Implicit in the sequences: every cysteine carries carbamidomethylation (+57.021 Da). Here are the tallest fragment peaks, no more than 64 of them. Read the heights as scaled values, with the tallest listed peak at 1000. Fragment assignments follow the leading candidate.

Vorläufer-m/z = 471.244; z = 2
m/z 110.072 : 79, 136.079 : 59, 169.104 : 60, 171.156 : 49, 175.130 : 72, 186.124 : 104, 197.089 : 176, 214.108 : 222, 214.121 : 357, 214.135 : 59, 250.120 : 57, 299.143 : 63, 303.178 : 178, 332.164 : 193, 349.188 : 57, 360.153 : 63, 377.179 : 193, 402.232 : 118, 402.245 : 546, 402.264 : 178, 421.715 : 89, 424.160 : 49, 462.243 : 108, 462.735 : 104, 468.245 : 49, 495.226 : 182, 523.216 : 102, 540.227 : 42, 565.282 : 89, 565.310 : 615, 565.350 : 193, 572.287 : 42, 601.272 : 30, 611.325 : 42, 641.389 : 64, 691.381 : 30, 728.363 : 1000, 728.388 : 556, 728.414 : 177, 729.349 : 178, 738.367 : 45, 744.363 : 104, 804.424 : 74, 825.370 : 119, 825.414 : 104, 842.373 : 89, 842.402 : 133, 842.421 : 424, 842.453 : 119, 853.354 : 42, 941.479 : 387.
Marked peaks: 728.363 (y5), 565.310 (y4), 402.245 (y3), 842.421 (y6), 941.479 (prec), 214.121 (b2), 377.179 (b3), 303.178 (y2), 197.089 (b2-NH3), 462.243 (prec-H2O²⁺), 186.124 (a2), 462.735 (prec-NH3²⁺), 523.216 (b4-NH3), 421.715 (y6²⁺), 360.153 (b3-NH3), 349.188 (a3)
Ranking:
1. VNYYVQR (confidence 0.98)
Modified residues: none | Intensity explained: 54% | Cleavages seen: 5 of 6 | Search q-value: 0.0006 | Observed mass: 940.473 Da | Residues the ladder does not order: Q6-R7

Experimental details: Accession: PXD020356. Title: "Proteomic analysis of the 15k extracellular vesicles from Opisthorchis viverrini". The specimen is from Opisthorchis viverrini. Sample details: material: extracellular vesicles pelleting at 15,000 g (microvesicles); extract: EV cargo (luminal) proteins. The proteins were cleaved with trypsin. Spectra from TripleTOF 6600.